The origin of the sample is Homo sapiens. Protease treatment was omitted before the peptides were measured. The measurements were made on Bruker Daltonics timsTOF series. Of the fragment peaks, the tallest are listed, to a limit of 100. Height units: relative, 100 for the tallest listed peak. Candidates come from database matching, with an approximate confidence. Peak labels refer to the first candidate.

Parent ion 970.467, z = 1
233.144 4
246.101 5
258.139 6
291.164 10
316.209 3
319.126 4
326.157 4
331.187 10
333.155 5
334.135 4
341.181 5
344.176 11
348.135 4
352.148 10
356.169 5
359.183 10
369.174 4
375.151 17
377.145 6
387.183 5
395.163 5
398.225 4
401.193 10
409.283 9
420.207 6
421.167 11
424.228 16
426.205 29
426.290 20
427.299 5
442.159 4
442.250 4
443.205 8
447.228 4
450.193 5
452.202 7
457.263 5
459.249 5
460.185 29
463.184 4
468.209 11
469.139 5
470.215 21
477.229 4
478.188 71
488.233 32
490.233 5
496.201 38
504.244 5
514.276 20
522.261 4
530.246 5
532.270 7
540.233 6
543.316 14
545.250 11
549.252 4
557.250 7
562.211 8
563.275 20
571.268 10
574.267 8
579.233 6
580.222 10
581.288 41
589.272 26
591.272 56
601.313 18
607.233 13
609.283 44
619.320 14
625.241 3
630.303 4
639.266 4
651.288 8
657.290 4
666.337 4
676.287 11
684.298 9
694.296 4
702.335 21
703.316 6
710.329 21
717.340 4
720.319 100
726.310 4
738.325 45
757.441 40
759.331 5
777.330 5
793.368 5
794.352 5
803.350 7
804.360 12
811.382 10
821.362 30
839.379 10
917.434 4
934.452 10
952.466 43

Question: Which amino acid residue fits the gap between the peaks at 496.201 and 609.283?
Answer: For a gap of 113.082, the match is leucine or isoleucine (L/I), with residue mass 113.084.

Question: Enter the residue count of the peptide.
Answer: Length: 9 residues.

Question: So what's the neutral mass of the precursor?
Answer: It is 969.460 Da, since (m/z − 1.00728) × 1 gives that value.

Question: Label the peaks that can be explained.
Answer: 233.144 [y2], 258.139 [SGL internal], 344.176 [y3-H2O], 352.148 [b3], 387.183 [SGLE internal], 421.167 [b4-H2O], 457.263 [y4-H2O], 468.209 [a5], 478.188 [b5-H2O], 496.201 [b5], 581.288 [a6], 591.272 [b6-H2O], 601.313 [y6-H2O], 609.283 [b6], 619.320 [y6], 710.329 [a7], 720.319 [b7-H2O], 738.325 [b7], 811.382 [a8], 821.362 [b8-H2O], 839.379 [b8], 952.466 [precursor-H2O]

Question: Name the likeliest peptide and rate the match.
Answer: SYTSGLETL (near certain)